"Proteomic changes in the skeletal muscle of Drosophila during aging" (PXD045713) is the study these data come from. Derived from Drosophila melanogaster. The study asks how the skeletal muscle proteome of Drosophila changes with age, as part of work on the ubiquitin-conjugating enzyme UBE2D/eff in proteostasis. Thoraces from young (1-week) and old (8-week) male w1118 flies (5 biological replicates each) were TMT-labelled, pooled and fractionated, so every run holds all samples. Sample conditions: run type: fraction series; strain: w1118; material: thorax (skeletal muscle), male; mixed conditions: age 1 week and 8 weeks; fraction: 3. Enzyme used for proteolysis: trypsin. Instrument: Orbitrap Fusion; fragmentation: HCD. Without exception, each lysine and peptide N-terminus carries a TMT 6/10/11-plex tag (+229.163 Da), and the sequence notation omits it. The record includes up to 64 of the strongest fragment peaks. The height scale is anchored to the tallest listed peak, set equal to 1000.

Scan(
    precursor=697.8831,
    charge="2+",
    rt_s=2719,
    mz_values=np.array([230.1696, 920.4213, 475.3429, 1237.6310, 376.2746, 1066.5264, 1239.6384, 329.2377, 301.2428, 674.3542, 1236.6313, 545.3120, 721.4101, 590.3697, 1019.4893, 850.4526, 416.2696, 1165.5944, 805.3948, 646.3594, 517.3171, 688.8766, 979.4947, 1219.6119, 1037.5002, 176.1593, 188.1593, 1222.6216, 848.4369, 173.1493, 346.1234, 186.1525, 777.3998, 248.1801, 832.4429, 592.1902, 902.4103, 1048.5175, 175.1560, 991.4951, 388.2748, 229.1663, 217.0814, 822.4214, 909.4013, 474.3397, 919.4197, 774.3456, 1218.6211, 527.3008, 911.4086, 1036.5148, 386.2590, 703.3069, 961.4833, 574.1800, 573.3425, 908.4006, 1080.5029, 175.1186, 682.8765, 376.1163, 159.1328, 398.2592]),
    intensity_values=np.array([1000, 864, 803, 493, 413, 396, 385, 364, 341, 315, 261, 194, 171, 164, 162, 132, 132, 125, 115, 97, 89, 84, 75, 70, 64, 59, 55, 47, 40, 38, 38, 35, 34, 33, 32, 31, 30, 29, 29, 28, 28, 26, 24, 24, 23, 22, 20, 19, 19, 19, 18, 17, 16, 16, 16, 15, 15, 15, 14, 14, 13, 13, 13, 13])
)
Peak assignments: y1+ +K = 376.2746, y2+ +V = 475.3429, y3+ +D = 590.3697, y4+ +M = 721.4101, y5+ +E = 850.4526, y6+ +E = 979.4947, y7+ +S = 1066.5264, b1+ +V = 329.2377, b2+ +S = 416.2696, b3+ +E = 545.3120, b4+ +E = 674.3542, b5+ +M = 805.3948, b6+ +D = 920.4213, b7+ +V = 1019.4893, y3-NH3+ = 573.3425, y5-H2O+ = 832.4429, y6-H2O+ = 961.4833, y7-H2O+ = 1048.5175, b2-H2O+ = 398.2592, b3-H2O+ = 527.3008, b6-H2O+ = 902.4103, a1+ = 301.2428, a2+ = 388.2748, a3+ = 517.3171, a4+ = 646.3594, a5+ = 777.3998, a7+ = 991.4951, precursor-H2O++ = 688.8766, int. SE = 217.0814, int. SEE = 346.1234, int. EMD = 376.1163, tag ion = 230.1696
Possible peptides: {"VSEEMDVK": "99%"}
Formula: C54[13C]8H105N11[15N]2O20S
Calculated monoisotopic mass: 1393.7529 Da
Precursor error: -0.9 ppm
Intensity explained: 75%
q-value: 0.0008
Organism: Drosophila melanogaster
Residues the ladder does not order: none